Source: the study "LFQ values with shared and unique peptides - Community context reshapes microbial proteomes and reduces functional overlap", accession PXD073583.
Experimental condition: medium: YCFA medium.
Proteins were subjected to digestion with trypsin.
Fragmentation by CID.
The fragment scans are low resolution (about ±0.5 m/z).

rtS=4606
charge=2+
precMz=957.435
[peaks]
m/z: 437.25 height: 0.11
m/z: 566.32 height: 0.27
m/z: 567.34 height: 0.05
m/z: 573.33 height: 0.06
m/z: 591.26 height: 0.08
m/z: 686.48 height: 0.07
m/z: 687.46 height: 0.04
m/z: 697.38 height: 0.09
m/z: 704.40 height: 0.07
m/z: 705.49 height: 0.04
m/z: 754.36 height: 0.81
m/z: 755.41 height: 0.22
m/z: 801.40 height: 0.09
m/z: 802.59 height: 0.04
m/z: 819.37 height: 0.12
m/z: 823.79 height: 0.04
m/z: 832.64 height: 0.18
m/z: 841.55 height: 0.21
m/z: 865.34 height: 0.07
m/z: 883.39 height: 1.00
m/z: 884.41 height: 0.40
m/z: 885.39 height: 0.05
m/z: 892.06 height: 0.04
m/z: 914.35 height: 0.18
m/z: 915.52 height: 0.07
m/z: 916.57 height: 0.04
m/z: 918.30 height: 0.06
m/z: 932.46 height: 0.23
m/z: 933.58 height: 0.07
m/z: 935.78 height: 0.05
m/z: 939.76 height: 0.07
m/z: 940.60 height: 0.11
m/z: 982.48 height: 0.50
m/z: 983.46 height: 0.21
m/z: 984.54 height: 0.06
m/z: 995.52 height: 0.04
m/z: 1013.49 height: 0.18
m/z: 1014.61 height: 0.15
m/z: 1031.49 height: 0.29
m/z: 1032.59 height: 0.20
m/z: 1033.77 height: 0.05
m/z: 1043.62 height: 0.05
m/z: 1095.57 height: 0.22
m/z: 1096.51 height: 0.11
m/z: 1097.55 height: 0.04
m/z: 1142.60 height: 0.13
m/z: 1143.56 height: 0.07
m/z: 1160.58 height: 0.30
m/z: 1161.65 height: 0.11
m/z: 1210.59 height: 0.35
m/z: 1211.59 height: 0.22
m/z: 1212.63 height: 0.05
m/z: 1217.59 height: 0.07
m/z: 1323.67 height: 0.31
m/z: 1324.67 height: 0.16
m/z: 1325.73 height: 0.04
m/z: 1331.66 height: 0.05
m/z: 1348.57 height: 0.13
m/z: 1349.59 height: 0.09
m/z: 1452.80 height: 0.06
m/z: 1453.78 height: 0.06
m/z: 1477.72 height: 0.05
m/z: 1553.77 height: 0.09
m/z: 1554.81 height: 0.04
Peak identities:
y3 +FDR 437.25
y4 +E 566.32
y5 +M 697.38
y6 +G 754.36
y7 +E 883.39
y8 +V 982.48
y9 +L 1095.57
y10 +D 1210.59
y11 +L 1323.67
y12 +E 1452.80
y13 +T 1553.77
y14^2 +Q 841.55
b5 591.26
b6 +L 704.40
b7 +D 819.37
b8 +L 932.46
b9 +V 1031.49
b10 +E 1160.58
b11 +G 1217.59
b12 +M 1348.57
b13 +E 1477.72
y7-18 865.34
y14-18^2 832.64
b5-18 573.33
b6-18 686.48
b7-18 801.40
b9-18 1013.49
b10-18 1142.60
b12-17 1331.66
y4 M+1 567.34
b6 M+1 705.49
y6 M+1 755.41
b7-18 M+1 802.59
y7 M+1 884.41
b8 M+1 933.58
y8 M+1 983.46
b9 M+1 1032.59
y9 M+1 1096.51
b10 M+1 1161.65
y10 M+1 1211.59
y11 M+1 1324.67
b12 M+1 1349.59
y12 M+1 1453.78
y13 M+1 1554.81
Putative peptide: TMQTELDLVEGMEFDR
Chance of being right: 0.99
Modifications: none
Theoretical neutral mass: 1912.8547 Da
Matched intensity: 86%
Backbone bonds with an ion: 12 of 15
Protein: Chaperonin GroEL (groEL, A0A1M5YVS5)
Neutral mass: 1912.855 Da
Order not shown by the fragments: T1-M2, F14-R16